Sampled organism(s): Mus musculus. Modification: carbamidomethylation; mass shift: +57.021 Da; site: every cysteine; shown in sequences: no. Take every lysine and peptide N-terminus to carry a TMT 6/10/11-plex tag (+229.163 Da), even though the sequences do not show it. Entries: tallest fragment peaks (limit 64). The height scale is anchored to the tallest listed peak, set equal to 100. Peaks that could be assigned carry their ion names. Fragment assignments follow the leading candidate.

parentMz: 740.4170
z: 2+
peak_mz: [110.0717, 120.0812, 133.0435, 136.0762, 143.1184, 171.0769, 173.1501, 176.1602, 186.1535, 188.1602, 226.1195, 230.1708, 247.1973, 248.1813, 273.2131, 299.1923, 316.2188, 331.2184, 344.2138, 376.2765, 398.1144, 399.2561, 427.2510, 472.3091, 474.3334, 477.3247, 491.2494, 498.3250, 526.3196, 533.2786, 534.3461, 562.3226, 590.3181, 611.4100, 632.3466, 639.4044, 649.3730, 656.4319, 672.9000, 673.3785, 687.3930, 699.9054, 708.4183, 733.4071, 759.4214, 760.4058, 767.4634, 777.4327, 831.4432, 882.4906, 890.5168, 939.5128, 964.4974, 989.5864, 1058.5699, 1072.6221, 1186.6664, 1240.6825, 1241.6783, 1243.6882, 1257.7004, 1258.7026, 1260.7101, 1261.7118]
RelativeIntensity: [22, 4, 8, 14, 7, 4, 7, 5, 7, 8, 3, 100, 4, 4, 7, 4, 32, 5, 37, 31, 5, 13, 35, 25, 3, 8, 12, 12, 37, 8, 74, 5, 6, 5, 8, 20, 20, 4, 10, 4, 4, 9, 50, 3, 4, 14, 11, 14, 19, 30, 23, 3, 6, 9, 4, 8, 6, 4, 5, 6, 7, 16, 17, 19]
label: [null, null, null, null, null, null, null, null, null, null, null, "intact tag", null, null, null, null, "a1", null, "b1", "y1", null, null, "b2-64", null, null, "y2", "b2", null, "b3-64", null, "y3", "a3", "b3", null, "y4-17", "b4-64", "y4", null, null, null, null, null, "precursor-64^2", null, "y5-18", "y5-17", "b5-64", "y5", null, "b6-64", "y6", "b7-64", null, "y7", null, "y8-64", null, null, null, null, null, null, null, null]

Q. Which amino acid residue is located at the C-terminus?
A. Lysine, symbol K.

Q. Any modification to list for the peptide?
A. Yes, modified as follows: oxidation on M2 and deamidation on N6.

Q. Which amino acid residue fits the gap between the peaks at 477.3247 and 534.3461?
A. Measured gap 57.0214 versus residue mass 57.0215: a match to glycine (G).

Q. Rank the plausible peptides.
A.
* NM(ox)VLQN(deam)GTK 99%